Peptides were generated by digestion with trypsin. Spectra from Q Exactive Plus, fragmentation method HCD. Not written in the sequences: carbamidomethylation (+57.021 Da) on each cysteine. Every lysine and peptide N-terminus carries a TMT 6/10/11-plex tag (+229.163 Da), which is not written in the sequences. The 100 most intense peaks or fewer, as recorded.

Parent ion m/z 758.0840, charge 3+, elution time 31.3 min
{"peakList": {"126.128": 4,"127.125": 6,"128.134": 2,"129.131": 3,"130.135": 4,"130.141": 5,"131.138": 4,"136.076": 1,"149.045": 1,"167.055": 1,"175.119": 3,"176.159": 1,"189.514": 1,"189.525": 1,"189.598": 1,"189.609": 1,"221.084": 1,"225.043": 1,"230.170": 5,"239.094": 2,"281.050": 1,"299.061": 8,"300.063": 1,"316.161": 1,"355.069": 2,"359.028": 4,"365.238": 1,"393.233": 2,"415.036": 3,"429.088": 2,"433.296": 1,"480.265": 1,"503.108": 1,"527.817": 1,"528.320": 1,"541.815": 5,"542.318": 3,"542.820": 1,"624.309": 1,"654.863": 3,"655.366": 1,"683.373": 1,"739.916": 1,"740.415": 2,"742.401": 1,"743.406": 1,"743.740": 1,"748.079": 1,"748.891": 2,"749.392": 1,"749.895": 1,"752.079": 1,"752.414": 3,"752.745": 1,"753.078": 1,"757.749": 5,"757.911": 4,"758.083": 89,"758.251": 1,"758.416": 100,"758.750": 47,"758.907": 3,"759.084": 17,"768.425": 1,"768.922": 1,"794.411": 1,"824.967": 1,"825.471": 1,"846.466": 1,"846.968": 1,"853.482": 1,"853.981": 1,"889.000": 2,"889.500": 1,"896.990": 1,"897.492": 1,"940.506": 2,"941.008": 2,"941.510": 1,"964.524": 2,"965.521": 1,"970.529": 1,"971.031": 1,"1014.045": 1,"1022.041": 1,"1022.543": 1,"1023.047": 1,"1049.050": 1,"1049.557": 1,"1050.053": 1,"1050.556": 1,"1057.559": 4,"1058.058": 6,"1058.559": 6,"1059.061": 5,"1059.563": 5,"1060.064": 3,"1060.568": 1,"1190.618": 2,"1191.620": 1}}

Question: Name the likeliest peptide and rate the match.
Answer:
#1 YSTSGKPEGLGLGAYSAR, confident, 99%

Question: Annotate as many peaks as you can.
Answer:
  126.128 reporter
  127.125 reporter
  128.134 reporter
  129.131 reporter
  130.135 reporter
  130.141 reporter
  131.138 reporter
  136.076 imm(Y)
  175.119 y1
  230.170 cleaved tag
  316.161 y3-NH3
  365.238 a1
  393.233 b1
  480.265 b2
  541.815 b6^2
  542.318 b6^2+i
  542.820 b6^2+2i
  624.309 y6
  654.863 b8^2
  655.366 b8^2+i
  683.373 b9^2
  739.916 b10^2
  752.079 p-H2O^3
  752.414 p-H2O^3+i
  752.745 p-H2O^3+2i
  753.078 p-H2O^3+3i
  758.083 p^3
  758.416 p^3+i
  758.750 p^3+2i
  759.084 p^3+3i
  768.425 b11^2
  768.922 b11^2+i
  794.411 y8
  824.967 b12^2
  825.471 b12^2+i
  846.466 y15^2
  846.968 y15^2+i
  853.482 b13^2
  853.981 b13^2+i
  889.000 b14^2
  889.500 b14^2+i
  896.990 y16^2
  897.492 y16^2+i
  940.506 y17^2
  941.008 y17^2+i
  941.510 y17^2+2i
  964.524 y10
  965.521 y10+i
  970.529 b15^2
  971.031 b15^2+i
  1014.045 b16^2
  1190.618 y12
  1191.620 y12+i

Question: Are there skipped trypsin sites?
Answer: Zero missed sites.

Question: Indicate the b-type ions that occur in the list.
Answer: b1, b2, b6, b8, b9, b10, b11, b12, b13, b14, b15 and b16.

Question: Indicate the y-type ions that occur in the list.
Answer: y1, y6, y8, y10, y12, y15, y16 and y17.